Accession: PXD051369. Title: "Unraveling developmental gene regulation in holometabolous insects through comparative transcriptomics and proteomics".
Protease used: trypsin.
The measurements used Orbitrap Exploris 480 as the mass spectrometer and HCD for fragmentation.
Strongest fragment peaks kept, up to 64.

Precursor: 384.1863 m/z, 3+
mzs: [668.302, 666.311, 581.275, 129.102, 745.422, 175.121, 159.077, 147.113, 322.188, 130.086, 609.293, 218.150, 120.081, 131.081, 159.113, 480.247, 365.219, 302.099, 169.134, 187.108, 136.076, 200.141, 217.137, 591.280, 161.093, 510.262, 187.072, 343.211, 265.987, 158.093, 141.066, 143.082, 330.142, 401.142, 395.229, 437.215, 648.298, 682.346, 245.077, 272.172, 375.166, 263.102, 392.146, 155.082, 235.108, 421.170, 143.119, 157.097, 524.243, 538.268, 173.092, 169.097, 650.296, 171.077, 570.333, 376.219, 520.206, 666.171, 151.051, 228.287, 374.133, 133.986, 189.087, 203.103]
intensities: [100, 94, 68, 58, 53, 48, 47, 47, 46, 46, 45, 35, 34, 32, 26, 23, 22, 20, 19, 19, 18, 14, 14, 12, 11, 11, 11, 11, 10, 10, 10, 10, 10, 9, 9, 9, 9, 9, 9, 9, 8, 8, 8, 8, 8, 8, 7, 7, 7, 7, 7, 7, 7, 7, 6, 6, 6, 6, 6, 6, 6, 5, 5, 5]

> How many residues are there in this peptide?
Number of residues: 10.

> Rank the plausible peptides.
TTTTHATDFR
Assignment confidence: 0.99
Alternatives: -

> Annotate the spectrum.
y1 at 175.121 | y2 at 322.188 | y3 at 437.215 | y4 at 538.268 | y5 at 609.293 | b2 at 203.103 | y1-NH3 at 158.093 | y5-H2O at 591.280 | b5-H2O at 524.243 | F immonium at 120.081

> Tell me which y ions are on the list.
y1, y2, y3, y4 and y5.

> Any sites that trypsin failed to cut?
It has none.

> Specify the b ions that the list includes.
b2.